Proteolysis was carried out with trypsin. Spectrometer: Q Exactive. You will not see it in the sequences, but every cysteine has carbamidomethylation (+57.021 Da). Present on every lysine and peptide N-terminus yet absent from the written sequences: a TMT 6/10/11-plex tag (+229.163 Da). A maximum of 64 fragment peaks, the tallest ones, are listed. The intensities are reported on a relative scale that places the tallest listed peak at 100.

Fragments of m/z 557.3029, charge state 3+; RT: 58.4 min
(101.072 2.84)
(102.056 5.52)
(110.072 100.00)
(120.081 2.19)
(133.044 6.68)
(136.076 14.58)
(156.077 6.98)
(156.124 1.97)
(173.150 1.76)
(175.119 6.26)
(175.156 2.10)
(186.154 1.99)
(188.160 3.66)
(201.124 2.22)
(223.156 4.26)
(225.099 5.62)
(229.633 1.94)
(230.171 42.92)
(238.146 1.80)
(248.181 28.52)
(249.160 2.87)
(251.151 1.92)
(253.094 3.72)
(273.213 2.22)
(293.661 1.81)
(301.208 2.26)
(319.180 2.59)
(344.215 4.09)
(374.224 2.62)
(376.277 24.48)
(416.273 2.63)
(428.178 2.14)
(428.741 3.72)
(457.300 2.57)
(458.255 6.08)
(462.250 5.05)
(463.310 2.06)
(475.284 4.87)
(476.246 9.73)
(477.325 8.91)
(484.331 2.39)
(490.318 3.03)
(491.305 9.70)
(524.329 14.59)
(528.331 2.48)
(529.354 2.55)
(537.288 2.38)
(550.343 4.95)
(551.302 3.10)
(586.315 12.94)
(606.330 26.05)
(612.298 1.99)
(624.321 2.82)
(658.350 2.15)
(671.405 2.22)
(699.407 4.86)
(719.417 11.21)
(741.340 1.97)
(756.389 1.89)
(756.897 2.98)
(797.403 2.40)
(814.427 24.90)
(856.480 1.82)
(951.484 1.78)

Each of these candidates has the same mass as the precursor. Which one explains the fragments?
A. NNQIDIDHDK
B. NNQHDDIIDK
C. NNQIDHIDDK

C; NNQIDHIDDK.

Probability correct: 99%
Fragment assignments: y1 (376.277), y2 (491.305), y3 (606.330), y4 (719.417), y5 (856.480), y5(2+) (428.741), b1 (344.215), b2 (458.255), b3 (586.315), b4 (699.407), b5 (814.427), b6 (951.484), b6(2+) (476.246), b5-17 (797.403), a4 (671.405), precursor-18(3+) (551.302), int. HI-28 (223.156), int. DH-28 (225.099), int. HI (251.151), int. DH (253.094), immonium Q (101.072), immonium H (110.072), tag ion (230.171)